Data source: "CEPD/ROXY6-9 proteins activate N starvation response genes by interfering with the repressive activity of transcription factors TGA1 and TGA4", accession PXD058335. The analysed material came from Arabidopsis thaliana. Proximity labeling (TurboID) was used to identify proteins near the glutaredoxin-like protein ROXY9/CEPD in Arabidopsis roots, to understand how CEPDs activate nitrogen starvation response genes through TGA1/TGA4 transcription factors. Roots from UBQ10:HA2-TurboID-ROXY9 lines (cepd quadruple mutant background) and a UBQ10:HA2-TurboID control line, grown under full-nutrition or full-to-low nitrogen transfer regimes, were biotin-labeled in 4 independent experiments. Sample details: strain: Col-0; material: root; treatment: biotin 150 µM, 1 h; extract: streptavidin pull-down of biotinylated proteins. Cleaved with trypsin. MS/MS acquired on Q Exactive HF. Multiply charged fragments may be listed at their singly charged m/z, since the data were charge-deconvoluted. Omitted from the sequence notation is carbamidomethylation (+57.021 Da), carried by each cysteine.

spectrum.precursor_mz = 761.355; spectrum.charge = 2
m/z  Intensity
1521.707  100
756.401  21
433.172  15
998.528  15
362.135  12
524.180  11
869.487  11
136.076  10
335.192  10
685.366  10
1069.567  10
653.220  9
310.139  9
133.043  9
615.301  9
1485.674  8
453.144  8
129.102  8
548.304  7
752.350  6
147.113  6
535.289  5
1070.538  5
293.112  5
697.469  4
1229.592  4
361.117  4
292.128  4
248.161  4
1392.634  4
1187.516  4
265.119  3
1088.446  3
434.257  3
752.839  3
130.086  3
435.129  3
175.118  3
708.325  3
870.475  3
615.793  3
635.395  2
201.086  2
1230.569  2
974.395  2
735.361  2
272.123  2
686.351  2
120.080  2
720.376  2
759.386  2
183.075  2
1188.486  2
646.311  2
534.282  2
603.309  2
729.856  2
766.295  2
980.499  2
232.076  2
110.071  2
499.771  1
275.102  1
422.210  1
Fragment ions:
110.07 → imm. H
129.10 → y1-H2O
130.09 → y1-NH3
133.04 → imm. C(cam)
136.08 → imm. Y
147.11 → y1
183.08 → int AE-H2O
201.09 → int AE
232.08 → int CA
248.16 → y2
265.12 → a2
275.10 → b2-H2O
293.11 → b2
335.19 → y3
361.12 → int CAE
434.26 → y4
435.13 → b3-H2O
453.14 → b3
499.77 → y9^2
524.18 → b4
535.29 → y10^2
548.30 → y5
615.30 → y11^2
653.22 → b5
685.37 → y6
752.35 → prec-H2O^2
752.84 → prec-NH3^2
756.40 → y7
766.30 → b6
869.49 → y8
974.40 → b8
998.53 → y9
1069.57 → y10
1088.45 → b9
1187.52 → b10
1229.59 → y11
1521.71 → prec
Leading candidate: [Formyl]-TYCAEIAHNVSTK, probability 65% / T[Formyl]YCAEIAHNVSTK, probability 20%
Too few site-determining ions to place the modification firmly.
Species: Arabidopsis thaliana